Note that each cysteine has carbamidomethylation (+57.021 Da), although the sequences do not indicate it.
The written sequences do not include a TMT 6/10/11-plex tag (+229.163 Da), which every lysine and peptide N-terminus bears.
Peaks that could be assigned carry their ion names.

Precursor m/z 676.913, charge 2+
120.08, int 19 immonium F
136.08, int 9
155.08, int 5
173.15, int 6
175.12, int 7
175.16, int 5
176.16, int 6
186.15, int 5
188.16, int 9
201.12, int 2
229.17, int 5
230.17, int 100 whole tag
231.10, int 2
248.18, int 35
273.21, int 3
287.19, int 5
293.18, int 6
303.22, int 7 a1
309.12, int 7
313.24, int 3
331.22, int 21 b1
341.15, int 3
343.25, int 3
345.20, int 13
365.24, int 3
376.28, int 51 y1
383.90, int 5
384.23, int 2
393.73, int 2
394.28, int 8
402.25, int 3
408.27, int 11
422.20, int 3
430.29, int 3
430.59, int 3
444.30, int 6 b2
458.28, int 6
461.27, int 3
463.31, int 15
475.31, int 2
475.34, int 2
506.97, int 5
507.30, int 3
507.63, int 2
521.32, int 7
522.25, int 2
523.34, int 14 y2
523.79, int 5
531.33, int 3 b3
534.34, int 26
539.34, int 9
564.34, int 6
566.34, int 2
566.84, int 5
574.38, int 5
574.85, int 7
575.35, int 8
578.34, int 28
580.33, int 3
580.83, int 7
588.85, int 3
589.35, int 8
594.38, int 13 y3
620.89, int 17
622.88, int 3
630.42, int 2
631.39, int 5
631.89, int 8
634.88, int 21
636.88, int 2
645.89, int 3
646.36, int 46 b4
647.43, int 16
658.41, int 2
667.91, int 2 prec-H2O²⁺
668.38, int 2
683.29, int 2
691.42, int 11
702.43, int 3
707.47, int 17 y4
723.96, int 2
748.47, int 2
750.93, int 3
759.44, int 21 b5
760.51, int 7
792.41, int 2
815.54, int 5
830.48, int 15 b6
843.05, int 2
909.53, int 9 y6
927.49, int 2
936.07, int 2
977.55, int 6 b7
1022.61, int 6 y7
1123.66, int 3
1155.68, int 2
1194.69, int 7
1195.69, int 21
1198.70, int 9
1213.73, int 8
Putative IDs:
#1 TLSDIAFK [secure]
Modified residues: only the fixed ones | Formula: C57[13C]8H107N11[15N]2O17 | Calculated mass: 1351.8117 Da | Matched intensity: 40% | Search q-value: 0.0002 | Protein: Guanine nucleotide exchange factor DBS (MCF2L, O15068) | Precursor neutral mass: 1351.811 Da | Order taken from the database: none

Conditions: Sample from Homo sapiens. Digestion enzyme: trypsin. The mass spectrometer used was Q Exactive, with HCD as the fragmentation method.